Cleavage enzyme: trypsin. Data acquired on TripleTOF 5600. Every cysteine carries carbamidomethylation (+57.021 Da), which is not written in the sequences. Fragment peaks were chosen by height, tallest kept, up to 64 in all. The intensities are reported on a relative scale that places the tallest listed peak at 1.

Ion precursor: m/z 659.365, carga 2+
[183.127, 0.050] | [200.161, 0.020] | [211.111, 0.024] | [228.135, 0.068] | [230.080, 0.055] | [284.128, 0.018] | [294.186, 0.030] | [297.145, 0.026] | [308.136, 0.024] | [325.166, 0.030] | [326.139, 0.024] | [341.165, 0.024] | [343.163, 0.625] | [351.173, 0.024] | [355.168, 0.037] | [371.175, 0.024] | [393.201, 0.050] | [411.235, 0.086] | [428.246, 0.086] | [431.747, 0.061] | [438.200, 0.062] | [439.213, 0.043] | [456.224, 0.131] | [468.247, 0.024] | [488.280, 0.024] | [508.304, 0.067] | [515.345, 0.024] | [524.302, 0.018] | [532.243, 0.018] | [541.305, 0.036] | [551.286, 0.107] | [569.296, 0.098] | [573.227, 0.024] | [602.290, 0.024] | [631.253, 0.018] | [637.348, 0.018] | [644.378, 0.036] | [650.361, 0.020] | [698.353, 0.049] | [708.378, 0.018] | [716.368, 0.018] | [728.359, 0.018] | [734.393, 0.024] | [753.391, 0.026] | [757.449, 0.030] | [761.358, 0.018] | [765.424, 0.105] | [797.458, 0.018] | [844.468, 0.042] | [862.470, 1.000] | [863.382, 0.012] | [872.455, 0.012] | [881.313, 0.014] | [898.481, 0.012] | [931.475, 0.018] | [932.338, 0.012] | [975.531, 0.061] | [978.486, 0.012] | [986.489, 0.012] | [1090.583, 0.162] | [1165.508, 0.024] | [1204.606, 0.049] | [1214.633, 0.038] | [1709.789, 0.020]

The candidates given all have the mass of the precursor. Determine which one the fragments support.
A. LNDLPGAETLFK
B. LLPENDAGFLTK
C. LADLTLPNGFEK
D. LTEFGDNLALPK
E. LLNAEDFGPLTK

LNDLPGAETLFK (A).

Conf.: secure, 99%
Peak assignments: 211.111 b2-17, 228.135 b2, 230.080 int ND, 294.186 y2, 326.139 b3-17, 343.163 b3, 439.213 b4-17, 488.280 y9^2, 508.304 y4, 569.296 int PGAETL, 637.348 y5, 650.361 prec-18^2, 765.424 y7, 844.468 y8-18, 862.470 y8, 1090.583 y10, 1204.606 y11